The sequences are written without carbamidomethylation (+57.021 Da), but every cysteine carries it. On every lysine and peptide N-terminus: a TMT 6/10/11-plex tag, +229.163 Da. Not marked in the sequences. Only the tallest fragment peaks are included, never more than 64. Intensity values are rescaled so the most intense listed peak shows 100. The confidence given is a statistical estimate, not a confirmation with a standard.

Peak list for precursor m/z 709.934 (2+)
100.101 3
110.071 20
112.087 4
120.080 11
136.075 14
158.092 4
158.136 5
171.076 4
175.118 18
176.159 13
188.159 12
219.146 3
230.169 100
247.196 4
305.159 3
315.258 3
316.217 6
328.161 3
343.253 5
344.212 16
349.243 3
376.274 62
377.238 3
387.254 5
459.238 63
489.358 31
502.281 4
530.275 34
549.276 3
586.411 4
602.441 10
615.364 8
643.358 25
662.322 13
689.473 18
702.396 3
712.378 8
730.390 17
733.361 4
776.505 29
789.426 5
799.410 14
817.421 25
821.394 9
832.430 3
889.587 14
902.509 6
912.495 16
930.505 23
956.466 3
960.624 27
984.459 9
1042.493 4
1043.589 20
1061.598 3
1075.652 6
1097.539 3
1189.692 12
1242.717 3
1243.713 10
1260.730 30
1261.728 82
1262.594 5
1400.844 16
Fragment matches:
230.17 intact tag
316.22 a1
344.21 b1
376.27 y1
459.24 b2
489.36 y2
502.28 a3
530.28 b3
602.44 y3
615.36 a4
643.36 b4
689.47 y4
702.40 a5
712.38 b5-H2O
730.39 b5
776.51 y5
789.43 a6
799.41 b6-H2O
817.42 b6
889.59 y6
902.51 a7
912.50 b7-H2O
930.51 b7
960.62 y7
1043.59 b8
1075.65 y8
Match: NDALSSIIK (confidence 0.99)
Mods: only the fixed ones
Theoretical neutral mass: 1417.8546 Da
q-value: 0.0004
Protein: ubiquitinyl hydrolase 1 (NEMVEDRAFT_v1g172156, A7SMM5)
Protein positions: 306-314
Protein's organism: Nematostella vectensis
Order not shown by the fragments: none

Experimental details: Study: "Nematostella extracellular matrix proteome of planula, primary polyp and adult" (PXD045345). Sample from Nematostella vectensis. Sample conditions: material: decellularized mesoglea (extracellular matrix). Digest: trypsin. The measurements were made on Q Exactive.